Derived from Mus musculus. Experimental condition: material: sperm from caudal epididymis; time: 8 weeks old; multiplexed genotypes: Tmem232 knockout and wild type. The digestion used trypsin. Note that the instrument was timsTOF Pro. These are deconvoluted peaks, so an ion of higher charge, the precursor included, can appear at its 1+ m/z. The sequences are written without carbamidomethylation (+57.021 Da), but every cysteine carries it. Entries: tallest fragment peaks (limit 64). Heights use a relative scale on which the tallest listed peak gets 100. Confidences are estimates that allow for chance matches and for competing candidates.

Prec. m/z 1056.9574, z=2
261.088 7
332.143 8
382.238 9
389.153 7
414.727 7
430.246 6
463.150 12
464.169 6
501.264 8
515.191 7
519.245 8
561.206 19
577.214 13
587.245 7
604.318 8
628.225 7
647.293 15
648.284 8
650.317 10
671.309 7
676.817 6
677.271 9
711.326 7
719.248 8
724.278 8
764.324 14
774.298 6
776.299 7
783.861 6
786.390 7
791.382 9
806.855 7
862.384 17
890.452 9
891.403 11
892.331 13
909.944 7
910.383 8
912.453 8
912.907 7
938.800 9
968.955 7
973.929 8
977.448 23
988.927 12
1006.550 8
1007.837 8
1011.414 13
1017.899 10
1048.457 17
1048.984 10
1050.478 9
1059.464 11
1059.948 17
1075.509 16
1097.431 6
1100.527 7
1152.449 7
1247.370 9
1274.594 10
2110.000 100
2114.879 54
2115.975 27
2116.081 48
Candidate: none found
Precursor neutral mass: 2111.900 Da